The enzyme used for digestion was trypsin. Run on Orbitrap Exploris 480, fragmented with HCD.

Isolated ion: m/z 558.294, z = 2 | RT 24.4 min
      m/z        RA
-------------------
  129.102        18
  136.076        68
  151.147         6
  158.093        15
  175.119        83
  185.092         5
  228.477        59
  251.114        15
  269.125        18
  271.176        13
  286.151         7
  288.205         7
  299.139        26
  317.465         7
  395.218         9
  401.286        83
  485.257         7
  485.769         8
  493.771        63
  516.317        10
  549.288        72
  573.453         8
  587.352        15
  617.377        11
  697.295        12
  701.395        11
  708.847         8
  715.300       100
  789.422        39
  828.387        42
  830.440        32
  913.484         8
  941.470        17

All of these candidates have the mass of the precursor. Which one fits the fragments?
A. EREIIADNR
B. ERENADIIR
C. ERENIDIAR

Candidate B, ERENADIIR. For the b and y ions, the match counts are 6 for A, 12 for B and 7 for C.

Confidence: confident
Assigned peaks: 175.119: y1, 288.205: y2, 401.286: y3, 516.317: y4, 587.352: y5, 701.395: y6, 830.440: y7, 493.771: y8(2+), 286.151: b2, 715.300: b6, 828.387: b7, 941.470: b8, 158.093: y1-17, 271.176: y2-17, 485.257: y8-17(2+), 269.125: b2-17, 697.295: b6-18, 549.288: p-18(2+)